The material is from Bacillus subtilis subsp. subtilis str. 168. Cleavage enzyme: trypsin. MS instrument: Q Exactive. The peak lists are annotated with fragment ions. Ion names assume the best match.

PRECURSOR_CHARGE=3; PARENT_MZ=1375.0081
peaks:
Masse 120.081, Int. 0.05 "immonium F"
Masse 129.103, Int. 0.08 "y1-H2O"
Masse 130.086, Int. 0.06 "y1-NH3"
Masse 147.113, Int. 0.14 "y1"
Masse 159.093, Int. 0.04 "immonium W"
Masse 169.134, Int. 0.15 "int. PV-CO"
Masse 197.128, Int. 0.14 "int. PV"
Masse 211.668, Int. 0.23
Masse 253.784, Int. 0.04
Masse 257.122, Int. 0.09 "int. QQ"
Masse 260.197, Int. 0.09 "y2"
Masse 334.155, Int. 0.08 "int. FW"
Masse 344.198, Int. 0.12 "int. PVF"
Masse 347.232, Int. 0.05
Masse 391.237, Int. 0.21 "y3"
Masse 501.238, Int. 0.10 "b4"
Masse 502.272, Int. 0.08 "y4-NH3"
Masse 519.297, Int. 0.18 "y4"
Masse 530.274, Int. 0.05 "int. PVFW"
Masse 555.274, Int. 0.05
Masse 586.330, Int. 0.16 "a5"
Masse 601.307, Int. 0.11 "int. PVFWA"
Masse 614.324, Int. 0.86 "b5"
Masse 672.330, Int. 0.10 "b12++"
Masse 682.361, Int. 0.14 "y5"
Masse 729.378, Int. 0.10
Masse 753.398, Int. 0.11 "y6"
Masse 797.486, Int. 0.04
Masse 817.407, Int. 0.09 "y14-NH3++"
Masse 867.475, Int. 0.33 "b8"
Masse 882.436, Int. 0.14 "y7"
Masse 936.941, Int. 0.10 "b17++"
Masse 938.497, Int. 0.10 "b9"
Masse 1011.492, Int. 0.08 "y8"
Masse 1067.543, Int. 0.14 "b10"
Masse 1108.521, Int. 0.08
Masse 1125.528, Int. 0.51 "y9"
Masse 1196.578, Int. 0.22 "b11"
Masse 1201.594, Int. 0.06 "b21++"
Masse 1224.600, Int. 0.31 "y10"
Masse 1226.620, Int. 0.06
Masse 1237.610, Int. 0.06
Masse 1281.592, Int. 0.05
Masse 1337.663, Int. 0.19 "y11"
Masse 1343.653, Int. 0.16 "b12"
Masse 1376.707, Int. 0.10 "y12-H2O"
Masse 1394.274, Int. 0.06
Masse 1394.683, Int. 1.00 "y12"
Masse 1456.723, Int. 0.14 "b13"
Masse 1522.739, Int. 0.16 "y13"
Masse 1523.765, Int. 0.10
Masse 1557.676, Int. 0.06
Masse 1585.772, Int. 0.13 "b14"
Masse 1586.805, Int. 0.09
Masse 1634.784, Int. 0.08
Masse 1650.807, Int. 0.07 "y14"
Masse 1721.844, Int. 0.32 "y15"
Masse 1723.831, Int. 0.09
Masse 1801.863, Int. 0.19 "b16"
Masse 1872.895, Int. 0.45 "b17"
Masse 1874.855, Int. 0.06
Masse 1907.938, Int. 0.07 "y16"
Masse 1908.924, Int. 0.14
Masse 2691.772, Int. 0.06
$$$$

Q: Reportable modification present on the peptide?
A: Nope.

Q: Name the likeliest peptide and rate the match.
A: RSEQLPGVAEEFLETDAPVFWAQQGLVNEEAYQMLK [secure]

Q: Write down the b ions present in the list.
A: b4, b5, b8, b9, b10, b11, b12, b13, b14, b16, b17 and b21.

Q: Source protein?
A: Uncharacterized protein YneT (yneT, Q45065), residues 80 to 115.